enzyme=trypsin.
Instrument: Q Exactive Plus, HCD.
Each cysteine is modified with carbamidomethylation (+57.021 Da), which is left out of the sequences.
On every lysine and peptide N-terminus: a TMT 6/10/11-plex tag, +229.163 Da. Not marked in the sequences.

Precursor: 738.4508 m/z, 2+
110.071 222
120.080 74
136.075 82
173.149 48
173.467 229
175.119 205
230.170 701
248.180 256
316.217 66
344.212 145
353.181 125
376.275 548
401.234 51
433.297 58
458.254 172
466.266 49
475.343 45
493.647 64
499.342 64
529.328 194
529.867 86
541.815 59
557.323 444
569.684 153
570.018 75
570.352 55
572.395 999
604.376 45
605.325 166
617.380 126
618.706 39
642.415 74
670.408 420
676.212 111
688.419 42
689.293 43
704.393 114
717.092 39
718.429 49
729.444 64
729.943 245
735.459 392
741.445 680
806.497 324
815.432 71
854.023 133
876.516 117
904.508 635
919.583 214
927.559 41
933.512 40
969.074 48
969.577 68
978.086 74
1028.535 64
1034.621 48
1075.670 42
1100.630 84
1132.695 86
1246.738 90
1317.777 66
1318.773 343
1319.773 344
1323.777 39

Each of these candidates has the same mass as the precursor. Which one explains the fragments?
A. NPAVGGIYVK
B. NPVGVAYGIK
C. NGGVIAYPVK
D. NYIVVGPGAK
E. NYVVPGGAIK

Answer: C
b and y ions with a match: 5 for A, 4 for B, 16 for C, 4 for D and 4 for E.

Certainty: very high, 99%
Fragment matches: Imm-Y = 136.075, cleaved tag = 230.170, a_1 = 316.217, b_1 = 344.212, y_1 = 376.275, b_2 = 401.234, b_3 = 458.254, y_2 = 475.343, a_4 = 529.328, b_4 = 557.323, y_3 = 572.395, a_5 = 642.415, b_5 = 670.408, y_4-NH3 = 718.429, prec-H2O++ = 729.444, prec-NH3++ = 729.943, y_4 = 735.459, b_6 = 741.445, y_5 = 806.497, a_7 = 876.516, b_7 = 904.508, y_6 = 919.583, y_8 = 1075.670, b_9 = 1100.630, y_9 = 1132.695